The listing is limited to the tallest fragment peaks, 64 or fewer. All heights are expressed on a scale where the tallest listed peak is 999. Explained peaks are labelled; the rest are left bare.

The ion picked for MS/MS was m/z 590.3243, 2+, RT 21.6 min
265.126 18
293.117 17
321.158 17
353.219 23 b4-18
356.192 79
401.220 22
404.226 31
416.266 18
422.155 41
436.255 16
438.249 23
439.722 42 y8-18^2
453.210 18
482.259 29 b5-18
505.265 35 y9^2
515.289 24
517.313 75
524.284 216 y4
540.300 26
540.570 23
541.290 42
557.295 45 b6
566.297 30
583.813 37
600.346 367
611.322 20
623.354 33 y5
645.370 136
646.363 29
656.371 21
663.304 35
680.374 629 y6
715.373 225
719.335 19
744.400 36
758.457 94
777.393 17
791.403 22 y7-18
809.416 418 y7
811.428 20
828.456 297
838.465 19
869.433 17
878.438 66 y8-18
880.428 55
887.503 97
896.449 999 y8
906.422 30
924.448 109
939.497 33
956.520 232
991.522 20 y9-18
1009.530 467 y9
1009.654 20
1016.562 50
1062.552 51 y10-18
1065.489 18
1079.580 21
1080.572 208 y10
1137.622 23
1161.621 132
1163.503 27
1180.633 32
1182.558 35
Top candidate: VALSEGVSYVR [confident, 99%]
Molecular formula: C52H86N14O17; Calculated monoisotopic mass: 1178.6295 Da; Precursor mass error: +3.8 ppm; Bonds covered: 7 of 10; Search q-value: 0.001; Protein's organism: Phytophthora nicotianae; Neutral mass: 1178.634 Da
Further peaks fit a co-eluting peptide: YEELQITAGR, charge 2, m/z 590.30; its peaks: y4 404.23, b3 422.16, y5 517.31, y6 645.37, b5 663.30, y7 758.46

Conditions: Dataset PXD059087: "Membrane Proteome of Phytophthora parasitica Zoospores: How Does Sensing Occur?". Sample: Phytophthora nicotianae. Conditions of this sample: material: zoospore cell body membrane fraction; time: zoospore stage; medium: V8 liquid medium, then 2% water agar for 7 days, zoospores released in water; extract: membrane-enriched (Mem-PER), SDS-PAGE gel band in-gel tryptic digest. Proteolytic enzyme: trypsin. The mass spectrometer was timsTOF Pro.